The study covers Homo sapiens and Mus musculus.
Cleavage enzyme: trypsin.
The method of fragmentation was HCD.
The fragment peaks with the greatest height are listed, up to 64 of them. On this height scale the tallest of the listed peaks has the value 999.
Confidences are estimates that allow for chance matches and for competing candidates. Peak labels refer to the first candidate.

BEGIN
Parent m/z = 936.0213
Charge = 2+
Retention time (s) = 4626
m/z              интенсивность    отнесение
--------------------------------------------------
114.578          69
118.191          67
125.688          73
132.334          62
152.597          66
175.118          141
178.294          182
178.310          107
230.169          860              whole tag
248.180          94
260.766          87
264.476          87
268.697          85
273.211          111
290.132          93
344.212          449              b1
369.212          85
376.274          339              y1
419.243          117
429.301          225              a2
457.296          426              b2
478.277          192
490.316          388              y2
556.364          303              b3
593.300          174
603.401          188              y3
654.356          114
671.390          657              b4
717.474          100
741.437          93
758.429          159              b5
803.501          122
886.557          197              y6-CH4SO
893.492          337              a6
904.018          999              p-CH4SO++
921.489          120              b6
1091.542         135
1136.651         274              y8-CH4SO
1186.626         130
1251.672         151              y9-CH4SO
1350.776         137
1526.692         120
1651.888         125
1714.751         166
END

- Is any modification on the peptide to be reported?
  Yes. To be listed: a TMT 6/10/11-plex tag on the N-terminus, oxidation on M7 and a TMT 6/10/11-plex tag on K12.

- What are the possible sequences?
  (+229.16)-NLVDSYM(+15.99)SIINK(+229.16), 99%

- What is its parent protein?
  Dynamin-3 (DNM3, Q9UQ16, Homo sapiens), residues 664 to 675 (not unique: other genes encoding it, 1).